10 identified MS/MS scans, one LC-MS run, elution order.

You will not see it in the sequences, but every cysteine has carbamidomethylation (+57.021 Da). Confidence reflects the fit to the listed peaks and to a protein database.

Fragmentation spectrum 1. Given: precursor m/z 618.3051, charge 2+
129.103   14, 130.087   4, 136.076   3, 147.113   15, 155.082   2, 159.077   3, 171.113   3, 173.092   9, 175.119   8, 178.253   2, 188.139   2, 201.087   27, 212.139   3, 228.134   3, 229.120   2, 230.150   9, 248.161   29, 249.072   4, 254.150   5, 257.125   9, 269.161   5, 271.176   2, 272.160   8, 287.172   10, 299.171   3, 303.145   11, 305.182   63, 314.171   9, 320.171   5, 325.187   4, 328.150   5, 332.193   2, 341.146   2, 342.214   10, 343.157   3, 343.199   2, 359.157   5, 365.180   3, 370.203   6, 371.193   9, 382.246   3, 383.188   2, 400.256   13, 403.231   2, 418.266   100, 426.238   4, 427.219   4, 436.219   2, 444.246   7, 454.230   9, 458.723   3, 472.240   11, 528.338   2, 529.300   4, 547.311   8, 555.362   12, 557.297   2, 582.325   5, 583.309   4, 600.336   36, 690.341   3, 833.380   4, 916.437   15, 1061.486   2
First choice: YRPEASEVER
Match probability: 90%
Molecular formula: C52H82N16O19
Peaks accounted for:
129.103   14 [?], 130.087   4 [?], 136.076   3 [immonium Y], 147.113   15 [?], 155.082   2 [?], 159.077   3 [?], 171.113   3 [?], 173.092   9 [?], 175.119   8 [y1], 178.253   2 [?], 188.139   2 [?], 201.087   27 [?], 212.139   3 [?], 228.134   3 [?], 229.120   2 [?], 230.150   9 [?], 248.161   29 [?], 249.072   4 [?], 254.150   5 [?], 257.125   9 [?], 269.161   5 [?], 271.176   2 [?], 272.160   8 [?], 287.172   10 [?], 299.171   3 [?], 303.145   11 [b2-NH3], 305.182   63 [?], 314.171   9 [?], 320.171   5 [b2], 325.187   4 [?], 328.150   5 [?], 332.193   2 [?], 341.146   2 [?], 342.214   10 [?], 343.157   3 [?], 343.199   2 [?], 359.157   5 [?], 365.180   3 [?], 370.203   6 [?], 371.193   9 [?], 382.246   3 [?], 383.188   2 [?], 400.256   13 [?], 403.231   2 [y3], 418.266   100 [?], 426.238   4 [?], 427.219   4 [?], 436.219   2 [?], 444.246   7 [?], 454.230   9 [?], 458.723   3 [y8(2+)], 472.240   11 [?], 528.338   2 [?], 529.300   4 [?], 547.311   8 [?], 555.362   12 [?], 557.297   2 [?], 582.325   5 [?], 583.309   4 [?], 600.336   36 [?], 690.341   3 [y6], 833.380   4 [b7], 916.437   15 [y8], 1061.486   2 [b9]

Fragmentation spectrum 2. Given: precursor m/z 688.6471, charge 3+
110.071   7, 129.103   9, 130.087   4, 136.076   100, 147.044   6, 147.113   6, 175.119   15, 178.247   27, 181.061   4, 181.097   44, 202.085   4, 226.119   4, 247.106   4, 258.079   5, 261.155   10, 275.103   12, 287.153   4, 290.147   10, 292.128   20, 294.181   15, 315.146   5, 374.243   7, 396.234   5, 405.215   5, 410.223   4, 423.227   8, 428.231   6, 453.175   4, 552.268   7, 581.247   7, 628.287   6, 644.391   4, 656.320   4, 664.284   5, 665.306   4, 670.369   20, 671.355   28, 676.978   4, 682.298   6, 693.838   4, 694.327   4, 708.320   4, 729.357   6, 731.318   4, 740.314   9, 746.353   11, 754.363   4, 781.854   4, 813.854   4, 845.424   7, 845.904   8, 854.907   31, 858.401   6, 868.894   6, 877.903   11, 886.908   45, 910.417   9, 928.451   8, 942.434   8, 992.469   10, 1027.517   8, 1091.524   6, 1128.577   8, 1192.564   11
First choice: YQGGSNAGHTVM(ox)VGHEEFK
Match probability: 99%
Molecular formula: C88H130N26O30S
Peaks accounted for:
110.071   7 [immonium H], 129.103   9 [y1-H2O], 130.087   4 [y1-NH3], 136.076   100 [immonium Y], 147.044   6 [?], 147.113   6 [y1], 175.119   15 [?], 178.247   27 [?], 181.061   4 [?], 181.097   44 [?], 202.085   4 [int. SN], 226.119   4 [?], 247.106   4 [?], 258.079   5 [?], 261.155   10 [?], 275.103   12 [b2-NH3], 287.153   4 [?], 290.147   10 [?], 292.128   20 [b2], 294.181   15 [y2], 315.146   5 [?], 374.243   7 [?], 396.234   5 [?], 405.215   5 [y3-H2O], 410.223   4 [?], 423.227   8 [y3], 428.231   6 [?], 453.175   4 [int. GHEE], 552.268   7 [y4], 581.247   7 [?], 628.287   6 [?], 644.391   4 [?], 656.320   4 [y11-H2O(2+)], 664.284   5 [?], 665.306   4 [y11(2+)], 670.369   20 [?], 671.355   28 [?], 676.978   4 [?], 682.298   6 [?], 693.838   4 [y12(2+)], 694.327   4 [?], 708.320   4 [?], 729.357   6 [y13(2+)], 731.318   4 [?], 740.314   9 [?], 746.353   11 [y6], 754.363   4 [?], 781.854   4 [?], 813.854   4 [?], 845.424   7 [y7], 845.904   8 [?], 854.907   31 [y17-CH4SO(2+)], 858.401   6 [y16(2+)], 868.894   6 [?], 877.903   11 [y17-H2O(2+)], 886.908   45 [y17(2+)], 910.417   9 [?], 928.451   8 [y8-CH4SO], 942.434   8 [y18-NH3(2+)], 992.469   10 [y8], 1027.517   8 [?], 1091.524   6 [y9], 1128.577   8 [y10-CH4SO], 1192.564   11 [y10]

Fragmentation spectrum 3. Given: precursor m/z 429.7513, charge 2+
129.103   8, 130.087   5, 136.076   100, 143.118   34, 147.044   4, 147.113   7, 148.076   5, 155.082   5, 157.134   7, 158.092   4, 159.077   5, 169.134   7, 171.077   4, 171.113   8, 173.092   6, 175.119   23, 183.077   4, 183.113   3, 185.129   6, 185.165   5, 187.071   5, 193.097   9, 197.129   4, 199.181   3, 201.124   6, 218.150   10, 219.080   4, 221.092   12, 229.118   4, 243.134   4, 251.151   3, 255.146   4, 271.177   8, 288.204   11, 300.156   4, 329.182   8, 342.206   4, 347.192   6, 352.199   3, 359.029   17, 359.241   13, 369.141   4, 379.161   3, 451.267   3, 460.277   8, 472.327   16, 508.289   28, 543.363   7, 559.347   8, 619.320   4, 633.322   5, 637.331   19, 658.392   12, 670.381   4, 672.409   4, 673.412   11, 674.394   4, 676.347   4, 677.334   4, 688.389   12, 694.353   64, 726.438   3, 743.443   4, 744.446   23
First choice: GLEVIEAK
Match probability: 99%
Molecular formula: C38H67N9O13
Peaks accounted for:
129.103   8 [y1-H2O], 130.087   5 [y1-NH3], 136.076   100 [?], 143.118   34 [a2], 147.044   4 [?], 147.113   7 [y1], 148.076   5 [?], 155.082   5 [?], 157.134   7 [?], 158.092   4 [?], 159.077   5 [?], 169.134   7 [?], 171.077   4 [?], 171.113   8 [b2], 173.092   6 [?], 175.119   23 [?], 183.077   4 [?], 183.113   3 [?], 185.129   6 [?], 185.165   5 [?], 187.071   5 [?], 193.097   9 [?], 197.129   4 [?], 199.181   3 [?], 201.124   6 [y2-NH3], 218.150   10 [y2], 219.080   4 [?], 221.092   12 [?], 229.118   4 [?], 243.134   4 [?], 251.151   3 [?], 255.146   4 [?], 271.177   8 [?], 288.204   11 [?], 300.156   4 [b3], 329.182   8 [y3-H2O], 342.206   4 [?], 347.192   6 [y3], 352.199   3 [?], 359.029   17 [?], 359.241   13 [?], 369.141   4 [?], 379.161   3 [?], 451.267   3 [?], 460.277   8 [y4], 472.327   16 [?], 508.289   28 [?], 543.363   7 [?], 559.347   8 [y5], 619.320   4 [?], 633.322   5 [?], 637.331   19 [?], 658.392   12 [?], 670.381   4 [y6-H2O], 672.409   4 [?], 673.412   11 [?], 674.394   4 [?], 676.347   4 [?], 677.334   4 [?], 688.389   12 [y6], 694.353   64 [?], 726.438   3 [?], 743.443   4 [?], 744.446   23 [?]
Probably co-isolated: YGEGYLR (2+, m/z 429.21): y1 175.119, b2 221.092, y2 288.204, y3 451.267, y4 508.289, y5 637.331, y6 694.353

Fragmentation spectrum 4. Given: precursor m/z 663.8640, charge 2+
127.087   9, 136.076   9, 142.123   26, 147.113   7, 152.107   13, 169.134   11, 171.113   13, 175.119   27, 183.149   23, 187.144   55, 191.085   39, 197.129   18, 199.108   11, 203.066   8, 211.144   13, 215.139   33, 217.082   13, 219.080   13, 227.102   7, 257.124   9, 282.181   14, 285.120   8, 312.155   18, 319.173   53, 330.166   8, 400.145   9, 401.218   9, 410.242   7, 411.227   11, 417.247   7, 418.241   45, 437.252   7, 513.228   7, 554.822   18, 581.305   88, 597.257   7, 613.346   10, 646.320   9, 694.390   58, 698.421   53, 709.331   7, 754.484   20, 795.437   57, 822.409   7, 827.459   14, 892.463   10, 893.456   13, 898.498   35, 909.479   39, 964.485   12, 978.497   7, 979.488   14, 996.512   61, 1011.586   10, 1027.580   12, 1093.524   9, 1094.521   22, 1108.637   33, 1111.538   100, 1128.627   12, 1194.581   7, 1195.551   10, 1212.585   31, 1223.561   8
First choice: M(ox)APLAEPAIQAAK
Match probability: 90%
Molecular formula: C58H99N15O18S
Peaks accounted for:
127.087   9 [?], 136.076   9 [?], 142.123   26 [?], 147.113   7 [y1], 152.107   13 [?], 169.134   11 [?], 171.113   13 [?], 175.119   27 [?], 183.149   23 [?], 187.144   55 [?], 191.085   39 [a2], 197.129   18 [?], 199.108   11 [?], 203.066   8 [?], 211.144   13 [?], 215.139   33 [?], 217.082   13 [?], 219.080   13 [b2], 227.102   7 [?], 257.124   9 [?], 282.181   14 [?], 285.120   8 [?], 312.155   18 [?], 319.173   53 [?], 330.166   8 [?], 400.145   9 [?], 401.218   9 [?], 410.242   7 [?], 411.227   11 [?], 417.247   7 [y4], 418.241   45 [?], 437.252   7 [?], 513.228   7 [?], 554.822   18 [y11(2+)], 581.305   88 [?], 597.257   7 [?], 613.346   10 [?], 646.320   9 [?], 694.390   58 [?], 698.421   53 [y7], 709.331   7 [?], 754.484   20 [?], 795.437   57 [?], 822.409   7 [?], 827.459   14 [y8], 892.463   10 [b9-H2O], 893.456   13 [?], 898.498   35 [y9], 909.479   39 [?], 964.485   12 [?], 978.497   7 [?], 979.488   14 [?], 996.512   61 [?], 1011.586   10 [y10], 1027.580   12 [?], 1093.524   9 [?], 1094.521   22 [?], 1108.637   33 [y11], 1111.538   100 [?], 1128.627   12 [?], 1194.581   7 [?], 1195.551   10 [?], 1212.585   31 [?], 1223.561   8 [?]

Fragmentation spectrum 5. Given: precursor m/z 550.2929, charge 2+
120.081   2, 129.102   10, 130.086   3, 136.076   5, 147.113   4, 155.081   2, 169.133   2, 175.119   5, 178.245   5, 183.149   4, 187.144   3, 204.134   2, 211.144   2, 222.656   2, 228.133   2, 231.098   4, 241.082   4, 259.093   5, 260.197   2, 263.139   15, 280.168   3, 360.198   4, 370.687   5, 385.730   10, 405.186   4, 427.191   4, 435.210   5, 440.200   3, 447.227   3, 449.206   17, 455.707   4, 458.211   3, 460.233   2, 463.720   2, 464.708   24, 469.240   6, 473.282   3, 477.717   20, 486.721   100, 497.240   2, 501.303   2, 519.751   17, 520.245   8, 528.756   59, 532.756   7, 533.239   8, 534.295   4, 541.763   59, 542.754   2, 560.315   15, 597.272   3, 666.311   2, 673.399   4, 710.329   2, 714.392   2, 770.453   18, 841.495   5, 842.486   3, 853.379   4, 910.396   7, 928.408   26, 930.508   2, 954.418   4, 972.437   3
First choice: EEAPLSLGQR
Match probability: 90%
Molecular formula: C46H78N14O17
Peaks accounted for:
120.081   2 [?], 129.102   10 [?], 130.086   3 [?], 136.076   5 [?], 147.113   4 [?], 155.081   2 [?], 169.133   2 [?], 175.119   5 [y1], 178.245   5 [?], 183.149   4 [?], 187.144   3 [?], 204.134   2 [?], 211.144   2 [?], 222.656   2 [?], 228.133   2 [?], 231.098   4 [a2], 241.082   4 [b2-H2O], 259.093   5 [b2], 260.197   2 [?], 263.139   15 [?], 280.168   3 [?], 360.198   4 [y3], 370.687   5 [?], 385.730   10 [y7(2+)], 405.186   4 [?], 427.191   4 [?], 435.210   5 [?], 440.200   3 [?], 447.227   3 [?], 449.206   17 [?], 455.707   4 [?], 458.211   3 [?], 460.233   2 [?], 463.720   2 [?], 464.708   24 [?], 469.240   6 [?], 473.282   3 [y4], 477.717   20 [?], 486.721   100 [?], 497.240   2 [?], 501.303   2 [?], 519.751   17 [?], 520.245   8 [?], 528.756   59 [?], 532.756   7 [?], 533.239   8 [?], 534.295   4 [?], 541.763   59 [?], 542.754   2 [?], 560.315   15 [y5], 597.272   3 [?], 666.311   2 [?], 673.399   4 [y6], 710.329   2 [?], 714.392   2 [?], 770.453   18 [y7], 841.495   5 [y8], 842.486   3 [?], 853.379   4 [?], 910.396   7 [?], 928.408   26 [?], 930.508   2 [?], 954.418   4 [?], 972.437   3 [?]

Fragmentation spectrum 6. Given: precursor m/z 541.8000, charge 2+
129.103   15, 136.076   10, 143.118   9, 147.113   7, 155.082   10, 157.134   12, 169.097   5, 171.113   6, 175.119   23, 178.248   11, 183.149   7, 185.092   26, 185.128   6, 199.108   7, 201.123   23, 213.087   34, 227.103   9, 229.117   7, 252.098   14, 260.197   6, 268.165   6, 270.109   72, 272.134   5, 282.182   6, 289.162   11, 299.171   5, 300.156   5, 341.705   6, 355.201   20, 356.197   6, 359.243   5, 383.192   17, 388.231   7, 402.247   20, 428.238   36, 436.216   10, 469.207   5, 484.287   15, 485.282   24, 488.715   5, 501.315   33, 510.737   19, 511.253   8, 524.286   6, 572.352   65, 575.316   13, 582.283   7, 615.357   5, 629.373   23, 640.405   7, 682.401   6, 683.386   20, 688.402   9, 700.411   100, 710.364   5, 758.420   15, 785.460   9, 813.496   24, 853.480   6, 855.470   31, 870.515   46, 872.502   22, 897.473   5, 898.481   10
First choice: DPGLQAVINR
Match probability: 99%
Molecular formula: C46H79N15O15
Peaks accounted for:
129.103   15 [?], 136.076   10 [?], 143.118   9 [int. GL-CO], 147.113   7 [?], 155.082   10 [int. PG], 157.134   12 [?], 169.097   5 [?], 171.113   6 [int. GL], 175.119   23 [y1], 178.248   11 [?], 183.149   7 [?], 185.092   26 [a2], 185.128   6 [?], 199.108   7 [?], 201.123   23 [?], 213.087   34 [b2], 227.103   9 [?], 229.117   7 [?], 252.098   14 [b3-H2O], 260.197   6 [?], 268.165   6 [int. PGL], 270.109   72 [b3], 272.134   5 [y2-NH3], 282.182   6 [?], 289.162   11 [y2], 299.171   5 [int. GLQ], 300.156   5 [?], 341.705   6 [?], 355.201   20 [a4], 356.197   6 [?], 359.243   5 [?], 383.192   17 [b4], 388.231   7 [?], 402.247   20 [y3], 428.238   36 [?], 436.216   10 [?], 469.207   5 [?], 484.287   15 [y9(2+)], 485.282   24 [?], 488.715   5 [?], 501.315   33 [y4], 510.737   19 [?], 511.253   8 [b5], 524.286   6 [?], 572.352   65 [y5], 575.316   13 [?], 582.283   7 [b6], 615.357   5 [?], 629.373   23 [?], 640.405   7 [?], 682.401   6 [?], 683.386   20 [y6-NH3], 688.402   9 [?], 700.411   100 [y6], 710.364   5 [?], 758.420   15 [?], 785.460   9 [?], 813.496   24 [y7], 853.480   6 [?], 855.470   31 [?], 870.515   46 [y8], 872.502   22 [?], 897.473   5 [?], 898.481   10 [?]
Probably co-isolated: DIPEQLAAAR (2+, m/z 542.29): b2 229.117, y4 388.231, y6 629.373, y7 758.420, y8 855.470

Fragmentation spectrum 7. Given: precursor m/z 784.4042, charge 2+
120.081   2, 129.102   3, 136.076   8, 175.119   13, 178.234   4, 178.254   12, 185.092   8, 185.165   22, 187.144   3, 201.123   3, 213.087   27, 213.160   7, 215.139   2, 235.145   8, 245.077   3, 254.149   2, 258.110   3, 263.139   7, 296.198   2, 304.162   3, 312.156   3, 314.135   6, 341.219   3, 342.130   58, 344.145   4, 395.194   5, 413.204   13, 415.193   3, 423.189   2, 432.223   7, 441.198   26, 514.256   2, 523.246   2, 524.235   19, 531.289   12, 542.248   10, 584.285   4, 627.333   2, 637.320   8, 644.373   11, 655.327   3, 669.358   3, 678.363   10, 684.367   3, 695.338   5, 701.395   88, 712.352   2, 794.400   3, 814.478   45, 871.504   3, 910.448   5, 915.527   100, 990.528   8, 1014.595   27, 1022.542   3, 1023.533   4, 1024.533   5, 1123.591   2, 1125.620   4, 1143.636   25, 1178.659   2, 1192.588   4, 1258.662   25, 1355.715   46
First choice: VYISDPVVTAFNDK
Match probability: 90%
Molecular formula: C72H110N16O23
Peaks accounted for:
120.081   2 [immonium F], 129.102   3 [y1-H2O], 136.076   8 [immonium Y], 175.119   13 [?], 178.234   4 [?], 178.254   12 [?], 185.092   8 [?], 185.165   22 [?], 187.144   3 [?], 201.123   3 [?], 213.087   27 [?], 213.160   7 [?], 215.139   2 [?], 235.145   8 [a2], 245.077   3 [?], 254.149   2 [?], 258.110   3 [?], 263.139   7 [b2], 296.198   2 [?], 304.162   3 [?], 312.156   3 [?], 314.135   6 [?], 341.219   3 [?], 342.130   58 [?], 344.145   4 [?], 395.194   5 [?], 413.204   13 [?], 415.193   3 [?], 423.189   2 [?], 432.223   7 [?], 441.198   26 [?], 514.256   2 [?], 523.246   2 [?], 524.235   19 [?], 531.289   12 [?], 542.248   10 [?], 584.285   4 [?], 627.333   2 [?], 637.320   8 [?], 644.373   11 [?], 655.327   3 [?], 669.358   3 [?], 678.363   10 [?], 684.367   3 [?], 695.338   5 [y6], 701.395   88 [?], 712.352   2 [?], 794.400   3 [y7], 814.478   45 [?], 871.504   3 [?], 910.448   5 [?], 915.527   100 [?], 990.528   8 [y9], 1014.595   27 [?], 1022.542   3 [?], 1023.533   4 [?], 1024.533   5 [?], 1123.591   2 [?], 1125.620   4 [?], 1143.636   25 [?], 1178.659   2 [?], 1192.588   4 [y11], 1258.662   25 [?], 1355.715   46 [?]
Probably co-isolated: LVPDEVTIGLVQER (2+, m/z 784.44): y1 175.119, b2 213.160, y2 304.162, y3 432.223, y4 531.289, y5 644.373, y6 701.395, y7 814.478, y8 915.527, y9 1014.595, y10 1143.636, y11 1258.662, y12 1355.715

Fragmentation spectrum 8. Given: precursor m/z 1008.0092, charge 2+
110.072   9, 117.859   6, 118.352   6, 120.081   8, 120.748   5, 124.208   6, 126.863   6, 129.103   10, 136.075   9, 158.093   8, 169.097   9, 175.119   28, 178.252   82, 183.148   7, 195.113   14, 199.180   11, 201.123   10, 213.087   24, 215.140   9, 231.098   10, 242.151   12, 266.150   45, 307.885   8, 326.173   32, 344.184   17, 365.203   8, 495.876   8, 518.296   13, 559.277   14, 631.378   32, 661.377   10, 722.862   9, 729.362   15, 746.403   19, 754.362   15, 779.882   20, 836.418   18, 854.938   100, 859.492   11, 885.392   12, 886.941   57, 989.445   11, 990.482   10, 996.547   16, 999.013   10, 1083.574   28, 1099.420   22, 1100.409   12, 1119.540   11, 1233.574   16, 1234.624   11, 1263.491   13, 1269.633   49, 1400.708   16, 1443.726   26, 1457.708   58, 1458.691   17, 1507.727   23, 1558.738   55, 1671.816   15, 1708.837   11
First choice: ETILTGMGESHLDITLER
Match probability: 99%
Molecular formula: C85H143N23O31S
Peaks accounted for:
110.072   9 [immonium H], 117.859   6 [?], 118.352   6 [?], 120.081   8 [?], 120.748   5 [?], 124.208   6 [?], 126.863   6 [?], 129.103   10 [?], 136.075   9 [?], 158.093   8 [y1-NH3], 169.097   9 [?], 175.119   28 [y1], 178.252   82 [?], 183.148   7 [?], 195.113   14 [?], 199.180   11 [?], 201.123   10 [?], 213.087   24 [b2-H2O], 215.140   9 [int. TI], 231.098   10 [b2], 242.151   12 [?], 266.150   45 [?], 307.885   8 [?], 326.173   32 [b3-H2O], 344.184   17 [b3], 365.203   8 [?], 495.876   8 [?], 518.296   13 [y4], 559.277   14 [?], 631.378   32 [y5], 661.377   10 [?], 722.862   9 [?], 729.362   15 [y13(2+)], 746.403   19 [y6], 754.362   15 [?], 779.882   20 [y14(2+)], 836.418   18 [y15(2+)], 854.938   100 [?], 859.492   11 [y7], 885.392   12 [?], 886.941   57 [?], 989.445   11 [?], 990.482   10 [?], 996.547   16 [y8], 999.013   10 [prec-H2O(2+)], 1083.574   28 [y9], 1099.420   22 [?], 1100.409   12 [?], 1119.540   11 [?], 1233.574   16 [?], 1234.624   11 [?], 1263.491   13 [?], 1269.633   49 [b12], 1400.708   16 [y12], 1443.726   26 [?], 1457.708   58 [y13], 1458.691   17 [?], 1507.727   23 [?], 1558.738   55 [y14], 1671.816   15 [y15], 1708.837   11 [?]

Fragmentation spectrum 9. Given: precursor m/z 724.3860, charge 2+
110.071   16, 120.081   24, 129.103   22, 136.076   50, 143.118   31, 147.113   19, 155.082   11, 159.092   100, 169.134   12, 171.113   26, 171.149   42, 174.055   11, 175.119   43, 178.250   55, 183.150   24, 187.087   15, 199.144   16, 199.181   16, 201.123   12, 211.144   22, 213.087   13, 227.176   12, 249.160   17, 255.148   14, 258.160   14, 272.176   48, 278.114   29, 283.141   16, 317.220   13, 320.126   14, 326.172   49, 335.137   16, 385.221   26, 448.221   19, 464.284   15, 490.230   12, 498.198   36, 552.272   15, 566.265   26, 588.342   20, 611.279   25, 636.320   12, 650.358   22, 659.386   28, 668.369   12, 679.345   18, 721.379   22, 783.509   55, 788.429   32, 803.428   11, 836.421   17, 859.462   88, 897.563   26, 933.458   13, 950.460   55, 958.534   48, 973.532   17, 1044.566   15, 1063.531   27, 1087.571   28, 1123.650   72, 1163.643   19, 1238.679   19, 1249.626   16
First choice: VVWINDAGEFAVK
Match probability: 99%
Molecular formula: C68H102N16O19
Peaks accounted for:
110.071   16 [?], 120.081   24 [immonium F], 129.103   22 [y1-H2O], 136.076   50 [?], 143.118   31 [?], 147.113   19 [y1], 155.082   11 [?], 159.092   100 [immonium W], 169.134   12 [?], 171.113   26 [?], 171.149   42 [a2], 174.055   11 [?], 175.119   43 [?], 178.250   55 [?], 183.150   24 [?], 187.087   15 [?], 199.144   16 [b2], 199.181   16 [?], 201.123   12 [?], 211.144   22 [?], 213.087   13 [?], 227.176   12 [?], 249.160   17 [?], 255.148   14 [?], 258.160   14 [?], 272.176   48 [?], 278.114   29 [?], 283.141   16 [?], 317.220   13 [y3], 320.126   14 [?], 326.172   49 [?], 335.137   16 [?], 385.221   26 [b3], 448.221   19 [?], 464.284   15 [y4], 490.230   12 [?], 498.198   36 [?], 552.272   15 [?], 566.265   26 [?], 588.342   20 [?], 611.279   25 [?], 636.320   12 [?], 650.358   22 [y6], 659.386   28 [?], 668.369   12 [?], 679.345   18 [?], 721.379   22 [y7], 783.509   55 [?], 788.429   32 [?], 803.428   11 [?], 836.421   17 [y8], 859.462   88 [?], 897.563   26 [?], 933.458   13 [?], 950.460   55 [y9], 958.534   48 [?], 973.532   17 [?], 1044.566   15 [?], 1063.531   27 [y10], 1087.571   28 [?], 1123.650   72 [?], 1163.643   19 [?], 1238.679   19 [?], 1249.626   16 [y11]

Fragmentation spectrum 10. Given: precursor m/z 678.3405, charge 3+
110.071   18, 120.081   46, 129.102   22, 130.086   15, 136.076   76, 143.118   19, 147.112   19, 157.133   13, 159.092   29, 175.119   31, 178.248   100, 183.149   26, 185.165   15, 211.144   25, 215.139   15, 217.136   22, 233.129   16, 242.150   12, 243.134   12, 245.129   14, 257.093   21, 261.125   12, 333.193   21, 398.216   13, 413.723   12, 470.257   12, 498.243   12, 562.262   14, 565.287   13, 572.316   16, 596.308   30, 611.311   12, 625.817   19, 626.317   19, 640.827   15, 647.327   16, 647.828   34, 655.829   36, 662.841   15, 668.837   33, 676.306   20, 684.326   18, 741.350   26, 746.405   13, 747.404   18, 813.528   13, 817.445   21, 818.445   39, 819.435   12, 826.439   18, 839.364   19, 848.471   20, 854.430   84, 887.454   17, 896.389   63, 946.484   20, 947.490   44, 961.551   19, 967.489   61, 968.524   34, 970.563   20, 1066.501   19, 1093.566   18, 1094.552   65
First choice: FVNHWGLIVAGYNNDWK
Match probability: 99%
Molecular formula: C97H133N25O24
Peaks accounted for:
110.071   18 [immonium H], 120.081   46 [immonium F], 129.102   22 [y1-H2O], 130.086   15 [y1-NH3], 136.076   76 [immonium Y], 143.118   19 [?], 147.112   19 [y1], 157.133   13 [?], 159.092   29 [immonium W], 175.119   31 [?], 178.248   100 [?], 183.149   26 [?], 185.165   15 [?], 211.144   25 [?], 215.139   15 [?], 217.136   22 [?], 233.129   16 [?], 242.150   12 [?], 243.134   12 [?], 245.129   14 [?], 257.093   21 [?], 261.125   12 [?], 333.193   21 [y2], 398.216   13 [?], 413.723   12 [?], 470.257   12 [?], 498.243   12 [b4], 562.262   14 [y4], 565.287   13 [?], 572.316   16 [?], 596.308   30 [?], 611.311   12 [?], 625.817   19 [?], 626.317   19 [?], 640.827   15 [?], 647.327   16 [?], 647.828   34 [?], 655.829   36 [?], 662.841   15 [?], 668.837   33 [?], 676.306   20 [y5], 684.326   18 [b5], 741.350   26 [b6], 746.405   13 [?], 747.404   18 [?], 813.528   13 [?], 817.445   21 [?], 818.445   39 [?], 819.435   12 [?], 826.439   18 [a7], 839.364   19 [y6], 848.471   20 [?], 854.430   84 [b7], 887.454   17 [?], 896.389   63 [y7], 946.484   20 [?], 947.490   44 [?], 961.551   19 [?], 967.489   61 [?], 968.524   34 [?], 970.563   20 [?], 1066.501   19 [y9], 1093.566   18 [?], 1094.552   65 [?]

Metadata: The sample was obtained from Moorella thermoacetica ATCC 39073. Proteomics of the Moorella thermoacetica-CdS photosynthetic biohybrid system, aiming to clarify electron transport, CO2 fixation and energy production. Sample details: strain: ATCC 39073. The enzyme used for digestion was trypsin. Instrument and fragmentation method: Orbitrap Fusion Lumos, HCD.